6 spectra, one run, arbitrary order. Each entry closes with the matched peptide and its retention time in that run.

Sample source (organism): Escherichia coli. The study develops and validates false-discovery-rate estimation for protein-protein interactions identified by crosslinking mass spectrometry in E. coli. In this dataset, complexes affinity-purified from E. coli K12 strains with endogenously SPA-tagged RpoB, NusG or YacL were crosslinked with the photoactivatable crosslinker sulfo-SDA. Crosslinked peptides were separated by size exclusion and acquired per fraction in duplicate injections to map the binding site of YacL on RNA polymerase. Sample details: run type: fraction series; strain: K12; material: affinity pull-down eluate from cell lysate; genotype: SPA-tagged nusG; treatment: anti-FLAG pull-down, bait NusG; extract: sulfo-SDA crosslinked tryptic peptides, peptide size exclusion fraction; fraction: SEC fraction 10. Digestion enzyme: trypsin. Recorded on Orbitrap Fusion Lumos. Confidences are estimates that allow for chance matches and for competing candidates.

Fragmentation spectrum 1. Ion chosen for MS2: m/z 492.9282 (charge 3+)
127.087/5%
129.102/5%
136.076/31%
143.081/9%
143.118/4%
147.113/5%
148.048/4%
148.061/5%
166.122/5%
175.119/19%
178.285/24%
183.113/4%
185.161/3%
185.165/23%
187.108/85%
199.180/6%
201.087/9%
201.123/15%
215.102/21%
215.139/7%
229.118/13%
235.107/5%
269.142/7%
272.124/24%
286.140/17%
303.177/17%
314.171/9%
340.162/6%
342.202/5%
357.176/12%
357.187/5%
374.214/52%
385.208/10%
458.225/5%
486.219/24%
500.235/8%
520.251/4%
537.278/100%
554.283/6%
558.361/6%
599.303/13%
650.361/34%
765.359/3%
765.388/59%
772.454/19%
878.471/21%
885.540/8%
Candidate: DVAAELLDIYAQR
Estimated probability: 99%
Competing matches: -
Matched peaks: 136.076 (Imm-Y), 143.081 (AA internal), 175.119 (y1), 187.108 (a2), 201.087 (AE internal), 201.123 (LD-CO internal), 215.102 (b2), 229.118 (LD internal), 235.107 (YA internal), 269.142 (y4 2+), 272.124 (AAE internal), 286.140 (b3), 303.177 (y2), 314.171 (AEL internal), 342.202 (LLD internal), 357.176 (b4), 357.187 (y3-NH3), 374.214 (y3), 385.208 (AAEL internal), 458.225 (a5), 486.219 (b5), 520.251 (y4-NH3), 537.278 (y4), 599.303 (b6), 650.361 (y5), 765.388 (y6), 878.471 (y7)
RT: 89.7 min

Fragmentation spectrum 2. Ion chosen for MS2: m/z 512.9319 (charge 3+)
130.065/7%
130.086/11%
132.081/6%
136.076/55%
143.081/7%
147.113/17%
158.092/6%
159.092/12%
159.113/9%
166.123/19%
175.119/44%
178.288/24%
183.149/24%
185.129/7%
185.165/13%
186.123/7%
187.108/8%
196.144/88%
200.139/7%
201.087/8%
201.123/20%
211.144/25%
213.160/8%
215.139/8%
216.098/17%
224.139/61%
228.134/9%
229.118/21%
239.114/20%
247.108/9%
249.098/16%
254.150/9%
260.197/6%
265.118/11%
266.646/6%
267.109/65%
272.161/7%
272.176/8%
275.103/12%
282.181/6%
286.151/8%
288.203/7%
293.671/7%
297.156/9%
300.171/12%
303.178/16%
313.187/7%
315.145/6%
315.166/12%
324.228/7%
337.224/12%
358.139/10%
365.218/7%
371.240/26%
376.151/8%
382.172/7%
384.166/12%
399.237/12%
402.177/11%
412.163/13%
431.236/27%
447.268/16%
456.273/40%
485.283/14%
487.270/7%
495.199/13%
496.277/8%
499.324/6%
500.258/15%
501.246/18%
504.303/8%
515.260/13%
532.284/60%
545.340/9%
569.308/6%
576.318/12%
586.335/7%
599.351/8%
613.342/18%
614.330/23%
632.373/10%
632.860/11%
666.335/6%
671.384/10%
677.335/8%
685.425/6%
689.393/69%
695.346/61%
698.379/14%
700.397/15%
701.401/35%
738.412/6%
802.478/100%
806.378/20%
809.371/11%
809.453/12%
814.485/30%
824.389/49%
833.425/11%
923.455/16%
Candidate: VSQWLVEYTQQR
Estimated probability: 99%
Competing matches: -
Matched peaks: 136.076 (Imm-Y), 158.092 (y1-NH3), 159.092 (Imm-W), 159.113 (a2), 175.119 (y1), 187.108 (b2), 266.646 (y4 2+), 286.151 (y2-NH3), 297.156 (b3-H2O), 303.178 (y2), 315.166 (b3), 384.166 (SQW-H2O internal), 399.237 (WLV internal), 402.177 (SQW internal), 431.236 (y3), 501.246 (b4), 515.260 (y4-NH3), 532.284 (y4), 586.335 (a5), 614.330 (b5), 677.335 (y5-H2O), 695.346 (y5), 806.378 (y6-H2O), 824.389 (y6), 923.455 (y7)
RT: 57.6 min

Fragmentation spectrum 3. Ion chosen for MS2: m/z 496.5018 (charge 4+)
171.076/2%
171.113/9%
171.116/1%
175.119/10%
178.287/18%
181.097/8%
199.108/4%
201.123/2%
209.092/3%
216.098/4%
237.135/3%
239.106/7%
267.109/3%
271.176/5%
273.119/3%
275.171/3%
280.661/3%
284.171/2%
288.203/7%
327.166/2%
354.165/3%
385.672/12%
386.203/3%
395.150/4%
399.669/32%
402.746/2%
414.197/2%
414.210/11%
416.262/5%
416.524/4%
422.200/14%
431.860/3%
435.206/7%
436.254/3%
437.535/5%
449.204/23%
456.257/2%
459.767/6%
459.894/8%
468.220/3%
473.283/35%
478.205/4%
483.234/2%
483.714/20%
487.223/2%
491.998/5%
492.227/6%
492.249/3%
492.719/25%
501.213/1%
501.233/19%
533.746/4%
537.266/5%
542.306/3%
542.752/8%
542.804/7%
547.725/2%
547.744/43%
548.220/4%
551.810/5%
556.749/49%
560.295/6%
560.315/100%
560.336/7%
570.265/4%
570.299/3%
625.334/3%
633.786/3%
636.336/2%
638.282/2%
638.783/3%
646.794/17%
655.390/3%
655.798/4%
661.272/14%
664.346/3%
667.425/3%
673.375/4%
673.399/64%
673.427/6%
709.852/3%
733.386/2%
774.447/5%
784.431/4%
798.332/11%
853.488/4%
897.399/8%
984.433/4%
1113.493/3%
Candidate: RAADSC(+57.02)HVSQPTLSGQIR
Estimated probability: 99%
Competing matches: -
Matched peaks: 171.113 (PT-CO internal), 175.119 (y1), 181.097 (PT-H2O internal), 199.108 (PT internal), 201.123 (LS internal), 216.098 (SQ internal), 237.135 (HV internal), 271.176 (y2-NH3), 273.119 (SGQ internal), 280.661 (y5 2+), 288.203 (y2), 327.166 (QPT internal), 386.203 (LSGQ internal), 399.669 (b7 2+), 414.197 (SQPT internal), 414.210 (b4), 416.262 (y3), 436.254 (y8 2+), 437.535 (b12 3+), 449.204 (b8 2+), 456.257 (y4-NH3), 473.283 (y4), 483.234 (b5-H2O), 483.714 (b9-H2O 2+), 491.998 (p-H2O 4+), 492.249 (p-NH3 4+), 492.719 (b9 2+), 542.306 (y5-H2O), 547.744 (b10-H2O 2+), 556.749 (b10 2+), 560.315 (y5), 646.794 (b12-H2O 2+), 655.390 (y6-H2O), 655.798 (b12 2+), 661.272 (b6), 673.399 (y6), 774.447 (y7), 798.332 (b7), 853.488 (y8-H2O), 897.399 (b8), 984.433 (b9)
RT: 26.4 min

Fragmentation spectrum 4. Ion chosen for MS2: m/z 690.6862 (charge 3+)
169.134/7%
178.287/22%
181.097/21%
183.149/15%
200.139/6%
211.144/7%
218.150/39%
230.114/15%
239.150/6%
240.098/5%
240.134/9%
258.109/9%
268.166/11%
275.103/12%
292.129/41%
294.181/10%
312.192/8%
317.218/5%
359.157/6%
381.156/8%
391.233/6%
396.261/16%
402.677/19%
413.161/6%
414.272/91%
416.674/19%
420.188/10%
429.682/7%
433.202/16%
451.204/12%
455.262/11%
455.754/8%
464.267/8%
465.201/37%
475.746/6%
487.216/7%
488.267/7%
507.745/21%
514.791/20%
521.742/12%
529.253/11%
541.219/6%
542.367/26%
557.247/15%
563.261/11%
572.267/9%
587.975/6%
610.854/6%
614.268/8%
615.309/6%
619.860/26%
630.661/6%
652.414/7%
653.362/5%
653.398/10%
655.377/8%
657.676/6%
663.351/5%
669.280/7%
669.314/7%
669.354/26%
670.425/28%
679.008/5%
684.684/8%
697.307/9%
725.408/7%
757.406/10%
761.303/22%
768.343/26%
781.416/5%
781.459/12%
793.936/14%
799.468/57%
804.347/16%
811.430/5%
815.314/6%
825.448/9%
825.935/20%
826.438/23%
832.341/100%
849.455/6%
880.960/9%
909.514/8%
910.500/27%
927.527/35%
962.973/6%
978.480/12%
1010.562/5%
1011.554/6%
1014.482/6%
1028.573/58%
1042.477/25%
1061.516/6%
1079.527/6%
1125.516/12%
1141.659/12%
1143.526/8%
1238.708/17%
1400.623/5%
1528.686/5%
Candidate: YQQHGM(+15.99)APLTQEQKPVAK
Estimated probability: 99%
Competing matches: -
Matched peaks: 183.149 (PL-CO internal), 200.139 (y2-H2O), 211.144 (PL internal), 218.150 (y2), 230.114 (TQ internal), 240.098 (QE-H2O internal), 258.109 (QE internal), 268.166 (PVA internal), 275.103 (b2-NH3), 292.129 (b2), 294.181 (PLT-H2O internal), 312.192 (PLT internal), 317.218 (y3), 359.157 (TQE internal), 381.156 (b6 2+), 391.233 (y7-H2O 2+), 396.261 (y4-H2O), 413.161 (HGM(+15.99)A internal), 414.272 (y4), 416.674 (b7 2+), 420.188 (b3), 451.204 (QQHG internal), 455.262 (y8-H2O 2+), 455.754 (y8-NH3 2+), 464.267 (y8 2+), 465.201 (b8 2+), 487.216 (TQEQ internal), 514.791 (y9 2+), 521.742 (b9 2+), 529.253 (a4), 542.367 (y5), 557.247 (b4), 563.261 (b10-H2O 2+), 572.267 (b10 2+), 610.854 (y11-H2O 2+), 614.268 (b5), 619.860 (y11 2+), 653.398 (y6-NH3), 655.377 (y12 2+), 669.354 (p-CH4SO 3+), 670.425 (y6), 684.684 (p-H2O 3+), 697.307 (b6-CH4SO), 725.408 (y14-CH4SO 2+), 757.406 (y14 2+), 761.303 (b6), 768.343 (b7-CH4SO), 781.459 (y7-H2O), 793.936 (y15-CH4SO 2+), 799.468 (y7), 804.347 (a7), 815.314 (b7-NH3), 825.935 (y15 2+), 826.438 (y15 2+ isotope), 832.341 (b7), 880.960 (y16-H2O 2+), 909.514 (y8-H2O), 910.500 (y8-NH3), 927.527 (y8), 978.480 (b9-CH4SO), 1010.562 (y9-H2O), 1011.554 (y9-NH3), 1014.482 (a9), 1028.573 (y9), 1042.477 (b9), 1079.527 (b10-CH4SO), 1125.516 (b10-H2O), 1141.659 (y10), 1143.526 (b10), 1238.708 (y11), 1400.623 (b12), 1528.686 (b13)
RT: 21.0 min

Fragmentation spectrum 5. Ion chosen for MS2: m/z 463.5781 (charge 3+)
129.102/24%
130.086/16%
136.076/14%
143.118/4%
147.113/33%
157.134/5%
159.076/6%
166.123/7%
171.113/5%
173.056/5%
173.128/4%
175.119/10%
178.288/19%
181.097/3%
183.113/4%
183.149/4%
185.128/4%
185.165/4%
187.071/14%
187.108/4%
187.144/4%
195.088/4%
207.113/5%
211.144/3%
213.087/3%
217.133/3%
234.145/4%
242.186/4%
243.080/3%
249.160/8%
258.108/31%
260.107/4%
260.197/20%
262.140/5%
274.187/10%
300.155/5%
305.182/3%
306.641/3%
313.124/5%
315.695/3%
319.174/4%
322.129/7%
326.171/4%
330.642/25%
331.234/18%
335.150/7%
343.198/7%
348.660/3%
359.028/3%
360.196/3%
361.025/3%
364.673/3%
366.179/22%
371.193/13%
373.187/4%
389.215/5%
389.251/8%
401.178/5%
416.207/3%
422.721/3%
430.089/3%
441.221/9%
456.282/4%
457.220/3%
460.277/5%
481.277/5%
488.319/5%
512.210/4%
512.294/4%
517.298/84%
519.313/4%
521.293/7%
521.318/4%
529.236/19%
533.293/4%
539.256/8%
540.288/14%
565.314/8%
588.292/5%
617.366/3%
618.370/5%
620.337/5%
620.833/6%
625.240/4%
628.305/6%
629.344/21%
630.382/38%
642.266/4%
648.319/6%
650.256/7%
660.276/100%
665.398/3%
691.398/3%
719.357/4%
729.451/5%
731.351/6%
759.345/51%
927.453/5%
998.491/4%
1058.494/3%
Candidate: MQREDVLGEALK
Estimated probability: 99%
Competing matches: -
Matched peaks: 129.102 (y1-H2O), 130.086 (y1-NH3), 143.118 (LG-CO internal), 147.113 (y1), 157.134 (AL-CO internal), 159.076 (GE-CO internal), 166.123 (y3 2+), 171.113 (LG internal), 185.128 (AL internal), 187.071 (GE internal), 242.186 (y2-H2O), 243.080 (b2-NH3), 258.108 (GEA internal), 260.107 (b2), 260.197 (y2), 300.155 (LGE internal), 315.695 (y6 2+), 322.129 (b5-NH3 2+), 330.642 (b5 2+), 331.234 (y3), 371.193 (LGEA internal), 401.178 (RED internal), 416.207 (b3), 460.277 (y4), 517.298 (y5), 529.236 (QRED internal), 565.314 (y10 2+), 620.337 (y11-H2O 2+), 620.833 (y11-NH3 2+), 629.344 (y11 2+), 630.382 (y6), 642.266 (b5-H2O), 660.276 (b5), 729.451 (y7), 731.351 (a6), 759.345 (b6), 1058.494 (b9)
RT: 39.0 min

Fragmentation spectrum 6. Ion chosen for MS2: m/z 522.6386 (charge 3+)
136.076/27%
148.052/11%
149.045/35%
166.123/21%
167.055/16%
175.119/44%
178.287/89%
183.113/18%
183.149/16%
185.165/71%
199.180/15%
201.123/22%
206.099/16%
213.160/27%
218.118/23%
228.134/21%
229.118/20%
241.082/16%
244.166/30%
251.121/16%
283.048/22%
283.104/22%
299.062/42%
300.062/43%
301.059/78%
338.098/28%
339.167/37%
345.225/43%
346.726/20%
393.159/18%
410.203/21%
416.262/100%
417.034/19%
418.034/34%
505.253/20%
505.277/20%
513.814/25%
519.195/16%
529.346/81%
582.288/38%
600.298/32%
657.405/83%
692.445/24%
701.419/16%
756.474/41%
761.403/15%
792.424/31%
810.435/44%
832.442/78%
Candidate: QPSSLSPLVQLAGIR
Estimated probability: 99%
Competing matches: -
Matched peaks: 175.119 (y1), 345.225 (y3), 416.262 (y4), 529.346 (y5), 582.288 (b6-H2O), 600.298 (b6), 657.405 (y6), 756.474 (y7), 792.424 (b8-H2O), 810.435 (b8)
RT: 75.1 min